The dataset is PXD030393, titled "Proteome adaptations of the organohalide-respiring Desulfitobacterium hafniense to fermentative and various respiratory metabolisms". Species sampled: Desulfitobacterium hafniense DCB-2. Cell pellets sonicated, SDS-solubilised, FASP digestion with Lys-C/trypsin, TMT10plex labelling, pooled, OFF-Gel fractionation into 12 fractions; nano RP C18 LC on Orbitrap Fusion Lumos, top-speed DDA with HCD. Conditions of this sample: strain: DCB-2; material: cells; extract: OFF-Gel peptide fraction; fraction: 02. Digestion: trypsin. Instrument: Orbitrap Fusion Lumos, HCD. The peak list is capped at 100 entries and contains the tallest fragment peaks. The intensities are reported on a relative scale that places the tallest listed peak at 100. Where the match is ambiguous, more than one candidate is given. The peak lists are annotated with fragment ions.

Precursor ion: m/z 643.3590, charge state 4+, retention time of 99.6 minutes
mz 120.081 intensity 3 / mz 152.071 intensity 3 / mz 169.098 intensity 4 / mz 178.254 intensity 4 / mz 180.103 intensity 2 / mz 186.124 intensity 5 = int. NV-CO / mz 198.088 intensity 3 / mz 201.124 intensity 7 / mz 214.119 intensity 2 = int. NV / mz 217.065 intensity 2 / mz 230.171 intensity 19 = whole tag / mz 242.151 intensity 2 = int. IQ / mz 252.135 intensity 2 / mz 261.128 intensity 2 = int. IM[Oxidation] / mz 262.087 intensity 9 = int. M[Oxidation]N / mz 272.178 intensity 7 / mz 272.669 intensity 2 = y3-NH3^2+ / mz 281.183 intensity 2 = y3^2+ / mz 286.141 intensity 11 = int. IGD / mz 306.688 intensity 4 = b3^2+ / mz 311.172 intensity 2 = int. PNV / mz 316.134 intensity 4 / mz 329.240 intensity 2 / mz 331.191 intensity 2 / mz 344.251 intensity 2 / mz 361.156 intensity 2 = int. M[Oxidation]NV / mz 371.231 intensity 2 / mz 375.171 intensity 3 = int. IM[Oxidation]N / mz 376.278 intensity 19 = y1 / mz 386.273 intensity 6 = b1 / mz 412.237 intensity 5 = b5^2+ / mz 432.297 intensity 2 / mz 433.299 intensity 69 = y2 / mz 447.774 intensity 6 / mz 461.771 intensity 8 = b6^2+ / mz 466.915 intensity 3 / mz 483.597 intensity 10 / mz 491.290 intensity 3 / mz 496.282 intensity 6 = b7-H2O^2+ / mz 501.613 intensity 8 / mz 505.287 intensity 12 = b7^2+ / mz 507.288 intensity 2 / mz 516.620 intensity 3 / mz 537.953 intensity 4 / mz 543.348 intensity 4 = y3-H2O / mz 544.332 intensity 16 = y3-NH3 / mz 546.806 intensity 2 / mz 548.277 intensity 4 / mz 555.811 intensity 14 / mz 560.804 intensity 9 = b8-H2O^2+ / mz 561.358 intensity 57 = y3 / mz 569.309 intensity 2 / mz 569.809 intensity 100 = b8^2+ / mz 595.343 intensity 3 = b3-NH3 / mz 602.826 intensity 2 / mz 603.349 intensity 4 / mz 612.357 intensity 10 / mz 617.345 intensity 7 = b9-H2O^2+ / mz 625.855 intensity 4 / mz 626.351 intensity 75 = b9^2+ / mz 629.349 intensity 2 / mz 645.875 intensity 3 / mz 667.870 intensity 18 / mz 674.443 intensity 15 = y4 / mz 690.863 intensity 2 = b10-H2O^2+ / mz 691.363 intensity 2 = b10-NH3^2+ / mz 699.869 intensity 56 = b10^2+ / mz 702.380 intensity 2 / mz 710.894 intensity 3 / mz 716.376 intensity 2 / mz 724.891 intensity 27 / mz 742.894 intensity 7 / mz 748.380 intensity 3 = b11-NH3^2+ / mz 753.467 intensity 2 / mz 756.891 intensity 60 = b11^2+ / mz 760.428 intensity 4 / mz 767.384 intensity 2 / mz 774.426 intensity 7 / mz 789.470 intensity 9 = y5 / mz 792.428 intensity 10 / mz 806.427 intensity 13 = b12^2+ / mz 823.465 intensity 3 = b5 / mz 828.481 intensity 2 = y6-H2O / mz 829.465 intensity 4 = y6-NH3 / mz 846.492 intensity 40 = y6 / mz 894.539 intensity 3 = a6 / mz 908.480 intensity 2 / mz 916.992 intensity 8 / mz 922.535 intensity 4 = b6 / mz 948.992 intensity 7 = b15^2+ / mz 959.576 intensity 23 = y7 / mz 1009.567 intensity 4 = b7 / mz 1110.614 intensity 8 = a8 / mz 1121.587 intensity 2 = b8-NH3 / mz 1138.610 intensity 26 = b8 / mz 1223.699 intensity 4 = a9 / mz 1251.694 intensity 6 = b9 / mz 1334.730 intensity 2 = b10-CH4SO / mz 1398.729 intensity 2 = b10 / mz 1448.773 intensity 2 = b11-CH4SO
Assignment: [TMT6plex]-RPEPNVSEIM[Oxidation]NVIGDIQGK[TMT6plex]
Confidence: 99%
Calculated mass: 2569.3940 Da | Precursor mass error: +5.0 ppm | Intensity explained: 77% | Bond coverage: 16 of 18 | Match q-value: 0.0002 | Source protein: Ribose-phosphate pyrophosphokinase (prs, B8FY56) | Position in protein: 196-214 | Species: Desulfitobacterium hafniense | Precursor neutral mass: 2569.407 Da